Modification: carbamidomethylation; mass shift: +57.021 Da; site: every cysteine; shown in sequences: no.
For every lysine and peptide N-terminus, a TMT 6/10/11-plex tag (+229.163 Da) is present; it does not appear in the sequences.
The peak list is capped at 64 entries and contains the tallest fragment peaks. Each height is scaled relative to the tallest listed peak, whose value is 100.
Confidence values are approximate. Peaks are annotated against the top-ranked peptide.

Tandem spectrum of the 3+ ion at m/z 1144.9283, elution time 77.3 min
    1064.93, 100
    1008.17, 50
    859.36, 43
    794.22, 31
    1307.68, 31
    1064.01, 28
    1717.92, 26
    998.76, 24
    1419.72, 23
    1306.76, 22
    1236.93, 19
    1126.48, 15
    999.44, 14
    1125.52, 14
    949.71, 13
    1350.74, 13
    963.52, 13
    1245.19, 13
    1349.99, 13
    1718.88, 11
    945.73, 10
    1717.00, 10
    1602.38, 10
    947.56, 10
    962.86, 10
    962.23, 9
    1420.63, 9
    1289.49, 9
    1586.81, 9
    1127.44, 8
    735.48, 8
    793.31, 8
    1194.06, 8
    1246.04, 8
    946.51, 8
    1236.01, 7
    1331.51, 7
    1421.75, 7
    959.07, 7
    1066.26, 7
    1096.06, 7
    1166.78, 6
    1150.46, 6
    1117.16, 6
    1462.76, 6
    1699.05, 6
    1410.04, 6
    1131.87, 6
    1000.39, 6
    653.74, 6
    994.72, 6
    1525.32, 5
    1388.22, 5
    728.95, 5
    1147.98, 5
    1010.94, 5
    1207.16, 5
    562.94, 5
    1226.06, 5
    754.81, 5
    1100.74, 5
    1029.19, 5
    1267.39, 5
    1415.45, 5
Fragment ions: 735.48 y6, 945.73 y8 +PL, 1306.76 y11 +YPT, 1419.72 y12 +L, 962.86 b6, 728.95 b11(2+), 1064.01 b17(2+), 1194.06 b19(2+) +YP, 1349.99 b22(2+) +TPL, 1125.52 y10-H2O, 998.76 b16-H2O(2+), 859.36 y15(2+) or b13(2+), 1717.00 y15 or b13, 1420.63 y12 M+1
Top candidate: FMFHGLPGLNIEMPTVLYPTPLPQYDGR
ID confidence: probable
Mods: only the fixed ones; Explained intensity: 28%; Backbone bonds with an ion: 7 of 27; Order not fixed by the main ion series: F1-L6, P7-I11, E12-V16, Y18-P19, P21-L22, P23-R28

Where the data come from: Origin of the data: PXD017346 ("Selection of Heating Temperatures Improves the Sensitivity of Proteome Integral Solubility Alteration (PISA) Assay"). The sample derives from Homo sapiens. Sample details: material: cell line lysate. Enzyme: trypsin. Fragmentation by CID; spectra measured on Orbitrap Fusion. Expect fragment mass errors of up to 0.5 m/z.